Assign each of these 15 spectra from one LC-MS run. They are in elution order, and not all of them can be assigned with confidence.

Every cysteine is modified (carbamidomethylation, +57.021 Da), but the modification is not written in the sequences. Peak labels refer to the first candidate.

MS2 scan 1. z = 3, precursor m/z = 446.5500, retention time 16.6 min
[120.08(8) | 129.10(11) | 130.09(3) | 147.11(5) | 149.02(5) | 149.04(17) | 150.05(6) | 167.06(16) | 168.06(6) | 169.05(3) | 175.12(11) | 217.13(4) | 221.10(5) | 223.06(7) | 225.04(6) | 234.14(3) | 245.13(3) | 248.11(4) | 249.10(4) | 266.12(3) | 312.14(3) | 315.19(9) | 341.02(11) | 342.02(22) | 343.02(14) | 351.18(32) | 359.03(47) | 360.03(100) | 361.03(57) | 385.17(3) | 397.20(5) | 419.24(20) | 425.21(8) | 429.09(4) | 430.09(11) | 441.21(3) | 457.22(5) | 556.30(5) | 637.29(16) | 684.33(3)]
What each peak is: 175.12 is y1; 425.21 is y3; 637.29 is y5; 351.18 is b5^2+; 457.22 is b7^2+; 245.13 is y2-17; 684.33 is b5-17
Proposed sequence: RRICDPDYSR (0.90)
Formula: C54H88N20O18S | Precursor error: -1.8 ppm | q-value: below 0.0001 | Neutral mass: 1336.628 Da

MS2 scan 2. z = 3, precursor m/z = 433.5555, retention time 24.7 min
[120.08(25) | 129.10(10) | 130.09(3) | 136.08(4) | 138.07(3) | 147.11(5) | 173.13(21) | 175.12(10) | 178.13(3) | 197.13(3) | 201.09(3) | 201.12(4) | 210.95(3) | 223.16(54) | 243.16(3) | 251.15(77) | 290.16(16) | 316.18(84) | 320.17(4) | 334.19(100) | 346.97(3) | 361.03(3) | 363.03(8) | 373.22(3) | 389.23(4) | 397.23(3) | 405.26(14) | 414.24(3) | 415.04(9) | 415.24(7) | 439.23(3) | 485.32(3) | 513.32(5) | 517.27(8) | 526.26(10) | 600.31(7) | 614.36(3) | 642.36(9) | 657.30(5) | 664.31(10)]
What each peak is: 175.12 is y1; 439.23 is y3; 526.26 is y4; 657.30 is y5; 414.24 is b4; 513.32 is b5; 642.36 is b6; 320.17 is y2-18; 120.08 is b2-17^2+; 485.32 is a5; 614.36 is a6; 136.08 is Y immonium
Proposed sequence: VRGTVEMSTYR (0.90)
Formula: C54H91N17O18S | Precursor error: -0.2 ppm | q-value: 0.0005 | Neutral mass: 1297.645 Da

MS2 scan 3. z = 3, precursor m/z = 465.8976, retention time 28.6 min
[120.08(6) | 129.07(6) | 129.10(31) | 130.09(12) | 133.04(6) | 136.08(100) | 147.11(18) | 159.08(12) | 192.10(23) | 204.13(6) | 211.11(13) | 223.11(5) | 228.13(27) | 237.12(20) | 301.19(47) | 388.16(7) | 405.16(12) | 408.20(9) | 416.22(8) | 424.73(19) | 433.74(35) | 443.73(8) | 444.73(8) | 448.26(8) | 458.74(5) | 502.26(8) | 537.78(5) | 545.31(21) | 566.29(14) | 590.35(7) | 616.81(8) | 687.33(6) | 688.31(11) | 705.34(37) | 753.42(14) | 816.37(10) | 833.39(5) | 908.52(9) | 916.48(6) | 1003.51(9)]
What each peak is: 147.11 is y1; 590.35 is y5; 753.42 is y6; 916.48 is y7; 458.74 is y7^2+; 1003.51 is y8; 502.26 is y8^2+; 537.78 is y9^2+; 566.29 is y10^2+; 616.81 is y11^2+; 129.10 is y1-18; 130.09 is y1-17; 237.12 is a2; 136.08 is Y immonium
Proposed sequence: YTGASYYKDSLK (0.99)
Formula: C64H94N14O21 | Precursor error: -0.6 ppm | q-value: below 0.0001 | Neutral mass: 1394.671 Da
Likely interfering peptide: VQCPFPGK (2+), giving 204.13 is y2; 228.13 is b2; 301.19 is y3; 388.16 is b3; 448.26 is y4; 545.31 is y5; 705.34 is y6; 833.39 is y7

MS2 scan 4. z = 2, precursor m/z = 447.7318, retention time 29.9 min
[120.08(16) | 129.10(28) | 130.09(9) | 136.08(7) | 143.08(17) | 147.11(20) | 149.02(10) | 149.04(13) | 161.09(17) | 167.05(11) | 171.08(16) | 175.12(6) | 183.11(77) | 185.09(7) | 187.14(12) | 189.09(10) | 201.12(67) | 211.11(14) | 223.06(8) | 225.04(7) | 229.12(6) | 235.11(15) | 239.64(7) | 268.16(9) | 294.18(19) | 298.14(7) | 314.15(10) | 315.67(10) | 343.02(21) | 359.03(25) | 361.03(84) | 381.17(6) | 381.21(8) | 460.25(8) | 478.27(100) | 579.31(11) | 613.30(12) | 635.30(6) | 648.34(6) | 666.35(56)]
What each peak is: 147.11 is y1; 294.18 is y2; 381.21 is y3; 478.27 is y4; 239.64 is y4^2+; 579.31 is y5; 666.35 is y6; 229.12 is b2; 129.10 is y1-18; 130.09 is y1-17; 460.25 is y4-18; 648.34 is y6-18; 211.11 is b2-18; 298.14 is b3-18; 201.12 is a2; 161.09 is int(ST-28); 171.08 is int(ST-18); 185.09 is int(PS); 189.09 is int(ST); 235.11 is int(SF); 120.08 is F immonium
Proposed sequence: EVSTPSFK (0.99)
Formula: C40H63N9O14 | Precursor error: -0.4 ppm | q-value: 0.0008 | Neutral mass: 893.449 Da

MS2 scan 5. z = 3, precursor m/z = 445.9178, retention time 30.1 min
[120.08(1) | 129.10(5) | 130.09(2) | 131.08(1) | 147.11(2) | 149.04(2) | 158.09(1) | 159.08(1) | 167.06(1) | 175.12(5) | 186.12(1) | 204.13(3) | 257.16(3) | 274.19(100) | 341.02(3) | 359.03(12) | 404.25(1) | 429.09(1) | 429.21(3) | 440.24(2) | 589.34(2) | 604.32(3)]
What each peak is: 147.11 is y1; 204.13 is y2; 404.25 is y4; 604.32 is y12^2+; 186.12 is b2; 129.10 is y1-18; 130.09 is y1-17; 440.24 is precursor-17^3+; 120.08 is F immonium
Proposed sequence: KGTGFGIRDLSGK (0.90)
Formula: C58H98N18O18 | Precursor error: +0.7 ppm | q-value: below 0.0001 | Neutral mass: 1334.732 Da

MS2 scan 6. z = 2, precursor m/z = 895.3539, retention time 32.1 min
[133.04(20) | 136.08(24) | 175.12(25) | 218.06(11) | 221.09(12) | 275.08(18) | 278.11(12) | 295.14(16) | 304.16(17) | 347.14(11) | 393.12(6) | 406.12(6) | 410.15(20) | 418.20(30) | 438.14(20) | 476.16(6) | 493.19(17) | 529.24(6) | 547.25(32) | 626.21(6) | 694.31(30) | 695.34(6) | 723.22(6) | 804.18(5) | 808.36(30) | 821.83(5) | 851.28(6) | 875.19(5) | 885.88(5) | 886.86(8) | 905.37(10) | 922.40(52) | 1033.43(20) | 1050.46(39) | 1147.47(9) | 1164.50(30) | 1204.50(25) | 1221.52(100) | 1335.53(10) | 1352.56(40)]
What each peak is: 175.12 is y1; 304.16 is y2; 418.20 is y3; 547.25 is y4; 694.31 is y5; 808.36 is y6; 922.40 is y7; 1050.46 is y8; 1164.50 is y9; 1221.52 is y10; 1352.56 is y11; 221.09 is b2; 278.11 is b3; 438.14 is b4; 626.21 is b6; 529.24 is y4-18; 905.37 is y7-17; 1033.43 is y8-17; 1147.47 is y9-17; 1204.50 is y10-17; 1335.53 is y11-17; 723.22 is b7-17; 851.28 is b8-17; 410.15 is a4; 218.06 is int(GC); 275.08 is int(GGC); 406.12 is int(GGCM); 133.04 is C(cam) immonium; 136.08 is Y immonium
Proposed sequence: YGGCMGNQNNFENER (0.99)
Formula: C71H104N24O27S2 | Precursor error: -0.7 ppm | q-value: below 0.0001 | Neutral mass: 1788.693 Da

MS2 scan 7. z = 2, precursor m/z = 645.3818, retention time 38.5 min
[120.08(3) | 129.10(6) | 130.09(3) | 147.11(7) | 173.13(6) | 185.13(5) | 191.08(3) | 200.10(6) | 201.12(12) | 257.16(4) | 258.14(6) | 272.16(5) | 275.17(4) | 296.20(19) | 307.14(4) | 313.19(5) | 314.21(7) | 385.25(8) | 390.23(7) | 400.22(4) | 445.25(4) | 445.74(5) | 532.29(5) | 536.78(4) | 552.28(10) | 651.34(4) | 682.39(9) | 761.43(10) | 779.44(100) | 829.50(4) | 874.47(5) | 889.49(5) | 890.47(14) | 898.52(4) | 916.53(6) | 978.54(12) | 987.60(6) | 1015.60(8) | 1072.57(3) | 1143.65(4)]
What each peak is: 147.11 is y1; 275.17 is y2; 829.50 is b7; 916.53 is b8; 1015.60 is b9; 1143.65 is b10; 129.10 is y1-18; 130.09 is y1-17; 257.16 is y2-18; 258.14 is y2-17; 898.52 is b8-18; 987.60 is a9
Proposed sequence: RPVSYLLSVQK (0.90)
Formula: C59H100N16O16 | Precursor error: -1.0 ppm | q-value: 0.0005 | Neutral mass: 1288.749 Da
Likely interfering peptide: LSLAQPPSLHTK (2+), giving 201.12 is b2; 314.21 is b3; 385.25 is b4; 682.39 is y6; 779.44 is y7; 978.54 is y9

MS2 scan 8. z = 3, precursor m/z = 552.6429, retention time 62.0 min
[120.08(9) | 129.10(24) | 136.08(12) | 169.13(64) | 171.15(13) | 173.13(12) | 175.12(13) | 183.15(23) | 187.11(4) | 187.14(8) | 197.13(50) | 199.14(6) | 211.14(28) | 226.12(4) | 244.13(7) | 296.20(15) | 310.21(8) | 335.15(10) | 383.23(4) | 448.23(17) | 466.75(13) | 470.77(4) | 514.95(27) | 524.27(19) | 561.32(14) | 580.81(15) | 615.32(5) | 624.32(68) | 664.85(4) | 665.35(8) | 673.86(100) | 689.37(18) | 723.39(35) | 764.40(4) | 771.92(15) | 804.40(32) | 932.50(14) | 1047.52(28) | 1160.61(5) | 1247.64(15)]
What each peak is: 175.12 is y1; 335.15 is y2; 448.23 is y3; 561.32 is y4; 689.37 is y5; 804.40 is y6; 932.50 is y7; 466.75 is y7^2+; 1047.52 is y8; 524.27 is y8^2+; 1160.61 is y9; 580.81 is y9^2+; 1247.64 is y10; 624.32 is y10^2+; 673.86 is y11^2+; 723.39 is y12^2+; 771.92 is y13^2+; 514.95 is y13^3+; 211.14 is b2; 310.21 is b3; 615.32 is y10-18^2+; 664.85 is y11-18^2+; 665.35 is y11-17^2+; 183.15 is a2; 169.13 is int(PV-28); 171.15 is int(VV-28); 187.11 is int(VS); 197.13 is int(PV); 199.14 is int(VV); 244.13 is int(DK); 296.20 is int(PVV); 383.23 is int(PVVS)
Proposed sequence: LPVVSIDKDQLLCR (0.99)
Formula: C72H126N20O22S | Precursor error: -0.5 ppm | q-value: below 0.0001 | Neutral mass: 1654.907 Da

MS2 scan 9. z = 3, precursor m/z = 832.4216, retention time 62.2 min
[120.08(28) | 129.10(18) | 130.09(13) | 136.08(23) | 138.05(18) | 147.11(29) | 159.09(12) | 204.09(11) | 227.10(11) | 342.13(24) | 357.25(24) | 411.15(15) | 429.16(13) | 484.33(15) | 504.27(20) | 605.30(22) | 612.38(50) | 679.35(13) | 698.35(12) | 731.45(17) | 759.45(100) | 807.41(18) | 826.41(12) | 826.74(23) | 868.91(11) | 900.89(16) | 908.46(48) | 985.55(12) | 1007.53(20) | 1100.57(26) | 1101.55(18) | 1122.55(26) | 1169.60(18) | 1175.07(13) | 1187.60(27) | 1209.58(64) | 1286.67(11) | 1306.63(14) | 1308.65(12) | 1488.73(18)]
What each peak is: 147.11 is y1; 679.35 is y5; 807.41 is y6; 908.46 is y7; 1007.53 is y8; 504.27 is y8^2+; 1122.55 is y9; 1209.58 is y10; 605.30 is y10^2+; 1308.65 is y11; 698.35 is y12^2+; 868.91 is y15^2+; 484.33 is b4; 612.38 is b5; 759.45 is b6; 985.55 is b8; 1100.57 is b9; 1187.60 is b10; 1286.67 is b11; 1488.73 is b13; 1175.07 is b20^2+; 129.10 is y1-18; 130.09 is y1-17; 1169.60 is b10-18; 731.45 is a6; 826.41 is precursor-18^3+; 826.74 is precursor-17^3+; 227.10 is int(PE); 342.13 is int(PED); 429.16 is int(PEDS); 120.08 is F immonium
Proposed sequence: RITIQFPEDSVSDVTQNRFDK (0.99)
Formula: C108H171N31O37 | Precursor error: -0.9 ppm | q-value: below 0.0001 | Neutral mass: 2494.243 Da

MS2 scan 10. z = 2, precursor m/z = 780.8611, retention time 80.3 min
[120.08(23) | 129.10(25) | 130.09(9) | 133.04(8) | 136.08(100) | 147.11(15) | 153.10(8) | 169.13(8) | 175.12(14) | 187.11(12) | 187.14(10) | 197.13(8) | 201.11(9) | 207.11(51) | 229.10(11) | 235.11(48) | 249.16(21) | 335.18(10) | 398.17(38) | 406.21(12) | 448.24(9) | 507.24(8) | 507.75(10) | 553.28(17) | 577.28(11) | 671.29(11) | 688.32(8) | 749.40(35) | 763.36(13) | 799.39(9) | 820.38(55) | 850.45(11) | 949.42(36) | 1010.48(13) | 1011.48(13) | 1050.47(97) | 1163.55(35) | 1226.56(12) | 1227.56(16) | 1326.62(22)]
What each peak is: 175.12 is y1; 448.24 is y3; 577.28 is y4; 763.36 is y5; 820.38 is y6; 949.42 is y7; 1050.47 is y8; 1163.55 is y9; 1326.62 is y10; 235.11 is b2; 398.17 is b3; 207.11 is a2; 507.24 is int(YITE); 120.08 is F immonium; 133.04 is C(cam) immonium; 136.08 is Y immonium
Proposed sequence: SFYITEGWECIR (0.99)
Formula: C71H101N17O21S | Precursor error: -0.1 ppm | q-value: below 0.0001 | Neutral mass: 1559.708 Da

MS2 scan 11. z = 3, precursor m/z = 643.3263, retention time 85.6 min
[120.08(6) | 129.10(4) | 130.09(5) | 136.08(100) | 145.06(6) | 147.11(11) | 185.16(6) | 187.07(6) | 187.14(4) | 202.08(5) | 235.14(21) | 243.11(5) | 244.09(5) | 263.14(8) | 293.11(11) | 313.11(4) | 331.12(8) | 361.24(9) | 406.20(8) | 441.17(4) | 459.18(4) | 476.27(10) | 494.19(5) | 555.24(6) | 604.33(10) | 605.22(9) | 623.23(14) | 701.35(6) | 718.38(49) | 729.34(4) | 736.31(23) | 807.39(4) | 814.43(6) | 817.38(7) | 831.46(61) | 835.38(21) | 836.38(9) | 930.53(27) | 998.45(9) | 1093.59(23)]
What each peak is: 147.11 is y1; 361.24 is y3; 476.27 is y4; 604.33 is y5; 718.38 is y6; 831.46 is y7; 930.53 is y8; 1093.59 is y9; 145.06 is b2; 202.08 is b3; 331.12 is b4; 494.19 is b5; 623.23 is b6; 736.31 is b7; 835.38 is b8; 998.45 is b9; 129.10 is y1-18; 130.09 is y1-17; 701.35 is y6-17; 814.43 is y7-17; 313.11 is b4-18; 605.22 is b6-18; 817.38 is b8-18; 807.39 is a8; 187.07 is int(GE); 235.14 is int(VY-28); 243.11 is int(NQ); 244.09 is int(QD); 263.14 is int(VY); 293.11 is int(EY); 406.20 is int(YEL); 459.18 is int(NQDT); 136.08 is Y immonium
Proposed sequence: SGGEYELVYVLNQDTIK (0.99)
Formula: C86H134N20O30 | Precursor error: -0.2 ppm | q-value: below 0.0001 | Neutral mass: 1926.957 Da

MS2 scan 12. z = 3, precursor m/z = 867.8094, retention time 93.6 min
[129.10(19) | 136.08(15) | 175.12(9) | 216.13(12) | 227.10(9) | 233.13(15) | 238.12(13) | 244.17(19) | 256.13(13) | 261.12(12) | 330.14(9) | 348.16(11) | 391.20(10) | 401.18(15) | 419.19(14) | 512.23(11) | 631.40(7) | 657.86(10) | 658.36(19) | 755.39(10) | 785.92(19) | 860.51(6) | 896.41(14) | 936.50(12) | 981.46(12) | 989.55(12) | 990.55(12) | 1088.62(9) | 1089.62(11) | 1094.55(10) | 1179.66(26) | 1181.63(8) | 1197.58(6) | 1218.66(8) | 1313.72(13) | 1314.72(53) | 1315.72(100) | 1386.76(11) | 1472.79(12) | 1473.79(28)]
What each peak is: 244.17 is y2; 755.39 is y7; 1179.66 is y11; 981.46 is b9; 1094.55 is b10; 129.10 is y1-18
Proposed sequence: TGHSELDQIISKLPITLPEGIDPK (0.60)
Neutral mass: 2600.406 Da
Likely interfering peptide: YPSAPEVELDMLVIR (2+), giving 175.12 is y1; 261.12 is b2; 348.16 is b3; 419.19 is b4; 631.40 is y5; 1313.72 is y11

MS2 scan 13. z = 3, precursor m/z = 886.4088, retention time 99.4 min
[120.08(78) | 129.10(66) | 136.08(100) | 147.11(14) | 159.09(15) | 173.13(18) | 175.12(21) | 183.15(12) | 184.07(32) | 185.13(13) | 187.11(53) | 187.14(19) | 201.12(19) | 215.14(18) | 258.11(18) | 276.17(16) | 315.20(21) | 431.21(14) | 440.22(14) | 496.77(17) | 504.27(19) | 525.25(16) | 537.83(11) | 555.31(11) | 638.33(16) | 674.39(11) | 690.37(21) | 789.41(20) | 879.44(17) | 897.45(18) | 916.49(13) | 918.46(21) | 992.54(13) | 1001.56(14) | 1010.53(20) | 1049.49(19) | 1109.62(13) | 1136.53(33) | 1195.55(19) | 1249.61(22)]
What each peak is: 175.12 is y1; 674.39 is y6; 789.41 is y7; 918.46 is y8; 1049.49 is y9; 525.25 is y9^2+; 1136.53 is y10; 1249.61 is y11; 120.08 is F immonium; 136.08 is Y immonium
Proposed sequence: QYFSDFTQEYVISMEDVEASLR (0.90)
Formula: C118H173N27O41S | Precursor error: +1.6 ppm | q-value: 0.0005 | Neutral mass: 2656.205 Da

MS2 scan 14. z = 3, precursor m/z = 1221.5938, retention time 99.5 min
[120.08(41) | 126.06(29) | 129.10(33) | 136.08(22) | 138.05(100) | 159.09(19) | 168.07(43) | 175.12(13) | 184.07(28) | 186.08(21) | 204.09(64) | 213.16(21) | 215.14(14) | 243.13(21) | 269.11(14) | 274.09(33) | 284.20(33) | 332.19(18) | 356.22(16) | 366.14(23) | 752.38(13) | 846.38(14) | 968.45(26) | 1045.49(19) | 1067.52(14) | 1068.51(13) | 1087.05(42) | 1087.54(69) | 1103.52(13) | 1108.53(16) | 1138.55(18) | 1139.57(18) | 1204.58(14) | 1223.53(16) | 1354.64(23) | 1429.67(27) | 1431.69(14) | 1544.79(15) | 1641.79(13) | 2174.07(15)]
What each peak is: 332.19 is y3; 752.38 is y6; 968.45 is y8; 1067.52 is y9; 1138.55 is y10; 1429.67 is y12; 1045.49 is b8; 129.10 is y1-18; 120.08 is F immonium; 136.08 is Y immonium; 159.09 is W immonium
Proposed sequence: WFNQQQNVGGGFGSTQATIIVYQAVSEYWANAK (0.60)
Neutral mass: 3661.760 Da

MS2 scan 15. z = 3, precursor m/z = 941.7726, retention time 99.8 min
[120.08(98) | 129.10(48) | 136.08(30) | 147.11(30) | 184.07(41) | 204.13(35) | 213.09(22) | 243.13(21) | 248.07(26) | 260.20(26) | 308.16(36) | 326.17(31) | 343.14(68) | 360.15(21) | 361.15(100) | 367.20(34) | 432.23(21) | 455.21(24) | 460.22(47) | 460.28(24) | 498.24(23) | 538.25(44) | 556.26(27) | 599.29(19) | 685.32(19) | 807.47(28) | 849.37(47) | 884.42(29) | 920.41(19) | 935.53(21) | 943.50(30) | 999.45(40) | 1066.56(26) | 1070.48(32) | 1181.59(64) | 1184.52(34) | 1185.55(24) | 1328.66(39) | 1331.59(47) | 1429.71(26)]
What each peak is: 147.11 is y1; 204.13 is y2; 367.20 is y3; 498.24 is y4; 599.29 is y5; 884.42 is y8; 999.45 is y9; 1070.48 is y10; 1184.52 is y11; 1331.59 is y12; 248.07 is b2; 361.15 is b3; 460.22 is b4; 129.10 is y1-18; 343.14 is b3-18; 432.23 is a4; 360.15 is int(PFD); 120.08 is F immonium; 136.08 is Y immonium
Proposed sequence: CSIVPFDFNLDAIFNADGDLTMYGK (0.99)
Formula: C127H187N29O40S2 | Precursor error: +1.0 ppm | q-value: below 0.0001 | Neutral mass: 2822.296 Da

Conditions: Biological source: Dicentrarchus labrax. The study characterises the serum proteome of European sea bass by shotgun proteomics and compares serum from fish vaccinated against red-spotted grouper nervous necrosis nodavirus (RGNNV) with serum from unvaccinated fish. Recorded for this sample: material: blood serum. Proteolysis: trypsin. Instrument for these spectra: Orbitrap Exploris 480.